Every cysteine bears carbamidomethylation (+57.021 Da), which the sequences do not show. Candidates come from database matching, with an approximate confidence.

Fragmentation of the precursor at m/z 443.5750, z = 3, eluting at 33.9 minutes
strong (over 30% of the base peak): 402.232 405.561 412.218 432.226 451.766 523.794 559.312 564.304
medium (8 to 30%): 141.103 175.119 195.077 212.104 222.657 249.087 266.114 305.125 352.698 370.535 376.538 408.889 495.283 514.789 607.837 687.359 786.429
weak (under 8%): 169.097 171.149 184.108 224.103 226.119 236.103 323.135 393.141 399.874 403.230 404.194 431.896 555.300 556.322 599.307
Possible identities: {"NPAGSVVMERIR": 0.99}
Formula: C55H97N19O17S
Calculated monoisotopic mass: 1327.7031 Da
Intensity explained: 68%
Protein: Pyridoxal kinase (PDXK, O00764)
Residues: 209-220
Observed mass: 1327.703 Da
Stretches of unproven order: M8-E9, R10-I11
Explained peaks:
- PA-CO internal, 141.103
- PA internal, 169.097
- y1, 175.119
- a2, 184.108
- b2-NH3, 195.077
- b2, 212.104
- y3^2, 222.657
- PAG internal, 226.119
- b3-NH3, 266.114
- b4-NH3, 323.135
- y5^2, 352.698
- y6^2, 402.232
- y11^3, 405.561
- PAGSV internal, 412.218
- y7^2, 451.766
- y8^2, 495.283
- y9-H2O^2, 514.789
- y9^2, 523.794
- y4-NH3, 556.322
- y10^2, 559.312
- y11^2, 607.837
- y5-NH3, 687.359
- y6-NH3, 786.429

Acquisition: The sample was sourced from Homo sapiens. enzyme=trypsin. The peptide ions were fragmented by HCD.